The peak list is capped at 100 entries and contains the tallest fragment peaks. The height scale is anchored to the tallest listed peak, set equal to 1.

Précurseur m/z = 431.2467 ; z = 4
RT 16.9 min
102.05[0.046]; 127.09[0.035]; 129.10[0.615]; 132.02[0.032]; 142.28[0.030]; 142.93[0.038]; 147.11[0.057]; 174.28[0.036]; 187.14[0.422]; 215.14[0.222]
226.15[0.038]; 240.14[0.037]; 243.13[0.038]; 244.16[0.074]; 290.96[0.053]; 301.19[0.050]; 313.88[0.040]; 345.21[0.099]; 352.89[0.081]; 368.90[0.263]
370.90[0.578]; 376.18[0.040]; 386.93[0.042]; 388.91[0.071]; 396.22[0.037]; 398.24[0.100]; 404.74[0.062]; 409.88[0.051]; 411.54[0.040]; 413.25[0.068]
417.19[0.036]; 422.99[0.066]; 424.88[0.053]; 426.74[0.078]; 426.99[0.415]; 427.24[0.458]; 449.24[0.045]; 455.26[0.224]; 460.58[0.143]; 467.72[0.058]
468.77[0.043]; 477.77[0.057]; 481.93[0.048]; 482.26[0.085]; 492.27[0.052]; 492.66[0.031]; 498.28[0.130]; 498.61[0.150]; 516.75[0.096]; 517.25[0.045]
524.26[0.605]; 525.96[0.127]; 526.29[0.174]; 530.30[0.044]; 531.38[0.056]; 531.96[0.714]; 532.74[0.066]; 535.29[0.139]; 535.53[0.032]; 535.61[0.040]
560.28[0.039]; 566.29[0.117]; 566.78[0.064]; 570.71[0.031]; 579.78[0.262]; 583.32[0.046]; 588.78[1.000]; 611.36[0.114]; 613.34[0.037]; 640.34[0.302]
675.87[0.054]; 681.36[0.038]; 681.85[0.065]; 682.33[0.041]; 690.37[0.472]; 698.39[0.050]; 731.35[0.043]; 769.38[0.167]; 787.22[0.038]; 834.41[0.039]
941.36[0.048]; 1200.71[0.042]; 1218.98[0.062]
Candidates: {"KTLPRGTAKEGQGPGPK": "secure"}
Mods: none | Calculated monoisotopic mass: 1720.9584 Da | Error: -0.4 ppm | Share of listed intensity explained: 48% | Cleavages seen: 13 of 16
Ion assignments:
147.11  y1
244.16  y2
301.19  y3
398.24  y4
455.26  y5
583.32  y6
640.34  y7
769.38  y8
449.24  y9(2+)
535.29  y11(2+)
690.37  y14(2+)
460.58  y14(3+)
498.28  y15(3+)
531.96  y16(3+)
413.25  b8(2+)
525.96  b16(3+)
129.10  y1-H2O
226.15  y2-H2O
566.29  y6-NH3
376.18  y8-H2O(2+)
681.85  y14-NH3(2+)
404.74  b8-NH3(2+)
426.74  p-H2O(4+)
426.99  p-NH3(4+)
611.36  int. PRGTAK
102.05  imm(E)
427.24  p-NH3(4+) iso1
498.61  y15(3+) iso1
526.29  b16(3+) iso1

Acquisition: organism=Homo sapiens. For these spectra the fragmentation method was HCD.